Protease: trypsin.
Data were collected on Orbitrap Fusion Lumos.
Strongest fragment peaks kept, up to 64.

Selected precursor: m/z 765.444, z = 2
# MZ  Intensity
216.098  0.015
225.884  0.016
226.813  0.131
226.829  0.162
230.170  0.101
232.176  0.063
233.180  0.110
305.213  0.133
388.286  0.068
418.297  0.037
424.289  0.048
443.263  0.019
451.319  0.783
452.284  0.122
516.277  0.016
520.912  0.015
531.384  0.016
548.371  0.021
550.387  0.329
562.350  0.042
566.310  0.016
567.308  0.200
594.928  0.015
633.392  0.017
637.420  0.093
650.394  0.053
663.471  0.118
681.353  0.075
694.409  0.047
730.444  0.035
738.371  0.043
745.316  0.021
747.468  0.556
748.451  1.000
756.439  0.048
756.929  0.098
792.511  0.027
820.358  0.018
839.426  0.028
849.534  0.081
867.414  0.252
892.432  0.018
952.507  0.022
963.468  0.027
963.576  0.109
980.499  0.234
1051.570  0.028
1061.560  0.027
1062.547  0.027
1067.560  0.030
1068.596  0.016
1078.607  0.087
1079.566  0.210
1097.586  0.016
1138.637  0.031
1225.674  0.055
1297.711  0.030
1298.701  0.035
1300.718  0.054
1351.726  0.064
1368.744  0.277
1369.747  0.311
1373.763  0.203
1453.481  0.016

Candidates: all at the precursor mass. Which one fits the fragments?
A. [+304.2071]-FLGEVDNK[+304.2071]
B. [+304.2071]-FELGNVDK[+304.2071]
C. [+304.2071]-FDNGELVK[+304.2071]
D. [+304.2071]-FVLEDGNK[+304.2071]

The answer is C, [+304.2071]-FDNGELVK[+304.2071]. Matched ions (b and y): 4 for A, 5 for B, 14 for C and 4 for D.

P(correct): 0.99
Fragment assignments:
y1+	451.319
y2+	550.387
y3+	663.471
y4+	792.511
y5+	849.534
y6+	963.576
y7+	1078.607
b1+	452.284
b2+	567.308
b3+	681.353
b4+	738.371
b5+	867.414
b6+	980.499
b7+	1079.566
b6-NH3+	963.468
b7-H2O+	1061.560
b7-NH3+	1062.547
a1+	424.289
a6+	952.507
a7+	1051.570
p-H2O++	756.439
p-NH3++	756.929
whole tag	305.213